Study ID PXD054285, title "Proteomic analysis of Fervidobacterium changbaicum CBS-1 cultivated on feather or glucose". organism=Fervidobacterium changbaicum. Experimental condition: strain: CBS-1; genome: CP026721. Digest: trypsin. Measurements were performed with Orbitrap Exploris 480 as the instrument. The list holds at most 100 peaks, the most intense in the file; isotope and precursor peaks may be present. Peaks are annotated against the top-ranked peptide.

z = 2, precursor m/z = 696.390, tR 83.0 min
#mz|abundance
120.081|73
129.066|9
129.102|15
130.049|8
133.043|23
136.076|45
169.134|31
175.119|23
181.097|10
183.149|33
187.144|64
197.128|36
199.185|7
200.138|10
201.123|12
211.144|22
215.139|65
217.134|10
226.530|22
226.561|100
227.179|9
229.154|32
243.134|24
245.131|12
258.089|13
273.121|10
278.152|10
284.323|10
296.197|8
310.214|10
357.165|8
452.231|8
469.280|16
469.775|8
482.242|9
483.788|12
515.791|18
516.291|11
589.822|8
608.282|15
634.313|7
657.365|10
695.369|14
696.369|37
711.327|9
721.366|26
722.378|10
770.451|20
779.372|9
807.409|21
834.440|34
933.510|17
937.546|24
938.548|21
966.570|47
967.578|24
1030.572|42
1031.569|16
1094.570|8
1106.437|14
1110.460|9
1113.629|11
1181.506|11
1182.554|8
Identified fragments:
120.081 F immonium
175.119 y1+
187.144 a2+
197.128 b2-H2O+
215.139 b2+
310.214 internal-PVL
483.788 y9-CH4SO++
515.791 y9++
516.291 y9++ isotope
608.282 y5+
657.365 y6-CH4SO+
721.366 y6+
770.451 y7-CH4SO+
933.510 y8+
966.570 b9-NH3+
967.578 b9-NH3+ isotope
1030.572 y9+
1031.569 y9+ isotope
Proposed peptide: TIFPVLIQASM[Oxidation]R
Confidence in the match: secure
Chemical formula: C63H106N16O17S
Calculated mass: 1390.7643 Da
Explained intensity: 40%
Cleavages seen: 6 of 11
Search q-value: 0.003
Protein's organism: Fervidobacterium changbaicum
Precursor neutral mass: 1390.765 Da
Termini: one end was not made by the enzyme
Order taken from the database: T1-I2, V5-L6, Q8-M11